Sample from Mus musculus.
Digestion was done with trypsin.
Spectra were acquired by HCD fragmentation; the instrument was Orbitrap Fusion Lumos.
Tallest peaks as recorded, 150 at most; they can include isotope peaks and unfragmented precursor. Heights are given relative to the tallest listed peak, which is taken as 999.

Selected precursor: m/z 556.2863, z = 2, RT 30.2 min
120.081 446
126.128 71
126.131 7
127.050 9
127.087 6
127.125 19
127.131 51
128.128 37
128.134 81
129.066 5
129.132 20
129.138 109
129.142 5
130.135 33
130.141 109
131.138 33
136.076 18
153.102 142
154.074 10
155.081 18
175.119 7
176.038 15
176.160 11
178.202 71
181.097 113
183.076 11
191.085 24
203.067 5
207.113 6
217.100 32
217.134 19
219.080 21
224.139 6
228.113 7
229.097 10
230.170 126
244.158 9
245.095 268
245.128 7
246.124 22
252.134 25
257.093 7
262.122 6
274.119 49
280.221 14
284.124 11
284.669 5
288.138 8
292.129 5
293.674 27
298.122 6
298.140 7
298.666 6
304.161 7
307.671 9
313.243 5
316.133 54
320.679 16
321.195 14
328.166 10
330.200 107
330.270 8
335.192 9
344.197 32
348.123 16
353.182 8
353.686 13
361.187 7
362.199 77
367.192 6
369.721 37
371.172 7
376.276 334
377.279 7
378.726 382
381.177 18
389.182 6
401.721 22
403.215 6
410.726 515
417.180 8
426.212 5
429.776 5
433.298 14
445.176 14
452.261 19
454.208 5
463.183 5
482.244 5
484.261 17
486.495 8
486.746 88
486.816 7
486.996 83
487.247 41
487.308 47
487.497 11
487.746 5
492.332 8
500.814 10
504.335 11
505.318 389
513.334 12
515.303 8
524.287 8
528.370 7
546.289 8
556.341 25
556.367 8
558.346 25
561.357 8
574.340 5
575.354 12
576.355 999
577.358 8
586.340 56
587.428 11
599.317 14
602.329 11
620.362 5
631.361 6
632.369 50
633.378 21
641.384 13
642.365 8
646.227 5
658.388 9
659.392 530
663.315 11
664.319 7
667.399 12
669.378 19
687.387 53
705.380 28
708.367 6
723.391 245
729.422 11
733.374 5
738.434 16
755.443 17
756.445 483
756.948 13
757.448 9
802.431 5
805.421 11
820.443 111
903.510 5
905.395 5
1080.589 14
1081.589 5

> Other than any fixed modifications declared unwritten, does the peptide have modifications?
The answer is yes: oxidation on M5 and a TMT 6/10/11-plex tag on K8.

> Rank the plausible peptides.
GSFPM[Oxidation]AEK[TMT6plex]
Certainty: firm, 99%

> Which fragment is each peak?
376.276 y1, 505.318 y2, 576.355 y3, 723.391 y4, 362.199 y4^2+, 820.443 y5, 410.726 y5^2+, 484.261 y6^2+, 292.129 b3, 389.182 b4, 487.308 y2-H2O, 558.346 y3-H2O, 659.392 y4-CH4SO, 705.380 y4-H2O, 330.200 y4-CH4SO^2+, 353.686 y4-NH3^2+, 756.445 y5-CH4SO, 802.431 y5-H2O, 378.726 y5-CH4SO^2+, 401.721 y5-H2O^2+, 903.510 y6-CH4SO, 452.261 y6-CH4SO^2+, 274.119 b3-H2O, 371.172 b4-H2O, 361.187 a4, 524.287 p-CH4SO^2+, 191.085 internal-M[Oxidation]A-CO, 217.100 internal-PM[Oxidation]-CO, 217.134 internal-FP-CO, 219.080 internal-M[Oxidation]A, 245.095 internal-PM[Oxidation], 245.128 internal-FP, 316.133 internal-PM[Oxidation]A, 348.123 internal-M[Oxidation]AE, 445.176 internal-PM[Oxidation]AE, 120.081 immonium F, 230.170 whole tag, 126.128 tag reporter, 126.131 tag reporter, 127.125 tag reporter, 127.131 tag reporter, 128.128 tag reporter, 128.134 tag reporter, 129.132 tag reporter, 129.138 tag reporter, 129.142 tag reporter, 130.135 tag reporter, 130.141 tag reporter, 131.138 tag reporter, 377.279 y1 13C, 577.358 y3 13C, 757.448 y5-CH4SO 13C

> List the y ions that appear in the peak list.
y1, y2, y3, y4, y5 and y6.

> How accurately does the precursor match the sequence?
Theory gives m/z 556.2864; the error is then -0.2 ppm.

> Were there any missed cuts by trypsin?
Count: 0.

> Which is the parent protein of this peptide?
Cytochrome P450 2C29 (Cyp2c29, Q64458), residues 98 to 105.